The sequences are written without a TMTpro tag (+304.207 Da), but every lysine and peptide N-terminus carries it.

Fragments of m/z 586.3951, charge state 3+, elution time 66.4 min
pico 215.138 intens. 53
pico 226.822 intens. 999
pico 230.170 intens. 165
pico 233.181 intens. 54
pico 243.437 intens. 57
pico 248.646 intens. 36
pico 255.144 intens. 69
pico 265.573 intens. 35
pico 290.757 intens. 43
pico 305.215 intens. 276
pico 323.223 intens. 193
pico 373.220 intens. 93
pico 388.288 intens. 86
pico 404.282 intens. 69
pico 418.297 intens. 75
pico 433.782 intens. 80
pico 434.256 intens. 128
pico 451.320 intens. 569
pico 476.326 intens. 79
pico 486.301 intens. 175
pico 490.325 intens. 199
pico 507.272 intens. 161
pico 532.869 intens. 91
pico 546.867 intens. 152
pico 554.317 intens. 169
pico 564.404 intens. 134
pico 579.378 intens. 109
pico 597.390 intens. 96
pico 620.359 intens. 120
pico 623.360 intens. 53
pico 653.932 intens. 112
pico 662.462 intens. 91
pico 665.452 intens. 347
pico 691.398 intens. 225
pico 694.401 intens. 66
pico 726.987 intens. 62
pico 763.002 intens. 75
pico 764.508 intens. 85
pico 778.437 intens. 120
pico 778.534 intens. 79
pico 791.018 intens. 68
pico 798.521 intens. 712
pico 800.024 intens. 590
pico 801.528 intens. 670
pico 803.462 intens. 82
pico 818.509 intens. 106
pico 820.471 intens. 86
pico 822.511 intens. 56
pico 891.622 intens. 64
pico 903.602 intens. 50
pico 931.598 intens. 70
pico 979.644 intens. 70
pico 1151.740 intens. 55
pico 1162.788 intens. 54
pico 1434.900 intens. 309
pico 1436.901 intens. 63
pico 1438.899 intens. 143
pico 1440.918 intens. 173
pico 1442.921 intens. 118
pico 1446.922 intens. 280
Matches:
1. EKLITLK, 90%
2. EKILTLK, 5%
Mass alone cannot separate the I and L versions.
PTMs: only the fixed ones; Molecular formula: C63[13C]21H148N12[15N]6O20; Calculated mass: 1756.1644 Da; Mass error: -0.5 ppm; Observed mass: 1756.163 Da
Marked peaks (best match):
- y1, 451.32
- y2, 564.40
- y3, 665.45
- y4, 778.53
- y5, 891.62
- y6^2, 662.46
- b1, 434.26
- b2^2, 433.78
- b3, 979.64
- b3^2, 490.33
- b4^2, 546.87
- b5^2, 597.39
- b6^2, 653.93
- whole tag, 305.22

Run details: Protein cleavage by trypsin. Acquisition was done on Orbitrap Fusion Lumos.